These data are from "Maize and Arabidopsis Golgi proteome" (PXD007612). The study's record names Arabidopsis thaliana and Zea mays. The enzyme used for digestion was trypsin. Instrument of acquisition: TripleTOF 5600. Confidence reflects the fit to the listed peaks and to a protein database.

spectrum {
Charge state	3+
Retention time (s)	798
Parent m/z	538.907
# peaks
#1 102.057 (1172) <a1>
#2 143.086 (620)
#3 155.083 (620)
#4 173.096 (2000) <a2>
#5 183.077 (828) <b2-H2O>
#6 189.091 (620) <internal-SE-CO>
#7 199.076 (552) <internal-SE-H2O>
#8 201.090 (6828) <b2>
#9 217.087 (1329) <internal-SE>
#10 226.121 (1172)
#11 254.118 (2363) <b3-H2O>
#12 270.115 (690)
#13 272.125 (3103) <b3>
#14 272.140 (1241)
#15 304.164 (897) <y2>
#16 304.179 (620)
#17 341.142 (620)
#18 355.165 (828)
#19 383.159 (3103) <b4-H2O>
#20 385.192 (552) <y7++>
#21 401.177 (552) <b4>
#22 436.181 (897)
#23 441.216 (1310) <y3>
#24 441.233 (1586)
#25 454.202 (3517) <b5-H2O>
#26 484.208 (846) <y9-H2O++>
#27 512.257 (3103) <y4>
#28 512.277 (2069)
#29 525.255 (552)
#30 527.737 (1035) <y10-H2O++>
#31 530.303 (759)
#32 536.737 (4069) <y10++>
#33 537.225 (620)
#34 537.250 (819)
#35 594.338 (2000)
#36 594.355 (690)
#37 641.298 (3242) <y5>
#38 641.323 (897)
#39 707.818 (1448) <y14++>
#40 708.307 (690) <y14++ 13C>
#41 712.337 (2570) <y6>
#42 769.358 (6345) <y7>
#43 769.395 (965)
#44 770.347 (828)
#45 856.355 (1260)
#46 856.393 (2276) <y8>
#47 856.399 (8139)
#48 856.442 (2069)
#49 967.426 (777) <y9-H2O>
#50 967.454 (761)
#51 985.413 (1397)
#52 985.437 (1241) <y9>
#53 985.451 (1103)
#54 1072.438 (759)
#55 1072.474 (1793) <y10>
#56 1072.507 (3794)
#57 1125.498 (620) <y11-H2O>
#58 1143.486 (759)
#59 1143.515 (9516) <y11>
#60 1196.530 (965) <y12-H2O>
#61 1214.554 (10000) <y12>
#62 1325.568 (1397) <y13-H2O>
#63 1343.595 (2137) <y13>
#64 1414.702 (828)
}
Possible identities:
1. EAAEAASESGAEAHER, confident, 99%
Modifications: none | Formula: C63H99N21O29 | Calculated monoisotopic mass: 1613.6918 Da | Intensity explained: 67% | Cleavages seen: 13 of 15 | Precursor neutral mass: 1613.699 Da